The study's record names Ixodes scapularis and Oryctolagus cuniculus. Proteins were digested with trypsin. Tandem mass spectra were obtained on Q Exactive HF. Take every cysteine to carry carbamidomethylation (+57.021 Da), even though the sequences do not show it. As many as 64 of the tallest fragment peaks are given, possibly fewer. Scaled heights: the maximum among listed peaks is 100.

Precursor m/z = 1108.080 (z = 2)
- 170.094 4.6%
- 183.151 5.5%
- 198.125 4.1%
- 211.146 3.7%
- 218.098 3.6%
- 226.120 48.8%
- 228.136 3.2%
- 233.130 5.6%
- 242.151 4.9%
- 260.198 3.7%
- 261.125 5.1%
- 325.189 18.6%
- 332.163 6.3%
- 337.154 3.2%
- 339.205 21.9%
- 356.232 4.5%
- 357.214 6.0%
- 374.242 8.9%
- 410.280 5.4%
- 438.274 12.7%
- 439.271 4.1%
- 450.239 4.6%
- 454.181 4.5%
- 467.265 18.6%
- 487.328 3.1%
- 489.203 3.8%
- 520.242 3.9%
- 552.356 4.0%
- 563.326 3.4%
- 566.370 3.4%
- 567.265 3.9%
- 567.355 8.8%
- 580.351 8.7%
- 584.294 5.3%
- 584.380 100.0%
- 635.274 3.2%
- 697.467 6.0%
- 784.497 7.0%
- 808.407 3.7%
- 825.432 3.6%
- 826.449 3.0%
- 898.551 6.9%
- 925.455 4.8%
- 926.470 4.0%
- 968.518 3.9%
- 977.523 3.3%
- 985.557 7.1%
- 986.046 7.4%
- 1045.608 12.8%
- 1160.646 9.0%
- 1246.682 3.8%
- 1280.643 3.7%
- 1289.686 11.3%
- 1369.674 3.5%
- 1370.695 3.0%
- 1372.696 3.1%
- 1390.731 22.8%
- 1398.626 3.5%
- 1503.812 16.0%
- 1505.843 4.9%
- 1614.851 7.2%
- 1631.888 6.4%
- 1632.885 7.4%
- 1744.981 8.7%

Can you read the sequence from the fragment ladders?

Precursor: m/z 1108.080; charge: 2+; neutral mass: 2214.145 Da.

Stepping through the y ions from the C-terminus, beginning from water plus a proton (19.018):
y2 260.198: +241.180 = a gap (could be K + L/I, in either order)
y3 374.242: +114.044 = N
y4 487.328: +113.086 = L/I
y5 584.380: +97.052 = P
y6 697.467: +113.087 = L/I
y7 784.497: +87.030 = S
y8 898.551: +114.054 = N
y9 1045.608: +147.057 = F
y10 1160.646: +115.038 = D
y11 1289.686: +129.040 = E
y12 1390.731: +101.045 = T
y13 1503.812: +113.081 = L/I
y14 1631.888: +128.076 = Q
y15 1744.981: +113.093 = L/I
Last y ion to MH+: 470.17 = a gap, not read here

b ions: N-terminus first, starting mass one proton (1.007):
b ion 584.294: +583.287 = a gap, not read here
b ion 825.432: +241.138 = a gap (could be L/I + Q, in either order)
b ion 926.470: +101.038 = T

So far the sequence reads [gap 470.17]LQLTEDFNSLPLN[gap 241.180], with masses in place of the unread parts. I and L are not distinguished.

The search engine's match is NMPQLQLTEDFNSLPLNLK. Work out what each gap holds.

470.17 Da is NMPQ, whose residues add up to 470.195.
241.180 Da is LK, whose residues add up to 241.179.
Whole peptide: calculated 2214.135 Da, measured 2214.145.

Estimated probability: 99%
Matched peaks: 183.151 is internal LP-28, 198.125 is internal PQ-28, 211.146 is internal LP, 218.098 is a2, 226.120 is internal PQ, 228.136 is internal LN, 242.151 is internal QL, 260.198 is y2, 325.189 is internal PLN, 339.205 is internal PQL, 356.232 is y3-18, 357.214 is y3-17, 374.242 is y3, 438.274 is internal LPLN, 454.181 is b4-17, 467.265 is internal PQLQ, 487.328 is y4, 567.265 is b5-17, 567.355 is y5-17, 580.351 is internal PQLQL, 584.294 is b5, 584.380 is y5, 697.467 is y6, 784.497 is y7, 808.407 is b7-17, 825.432 is b7, 898.551 is y8, 926.470 is b8, 985.557 is y17(2+), 1045.608 is y9, 1160.646 is y10, 1289.686 is y11, 1390.731 is y12, 1503.812 is y13, 1614.851 is y14-17, 1631.888 is y14, 1632.885 is y14+i, 1744.981 is y15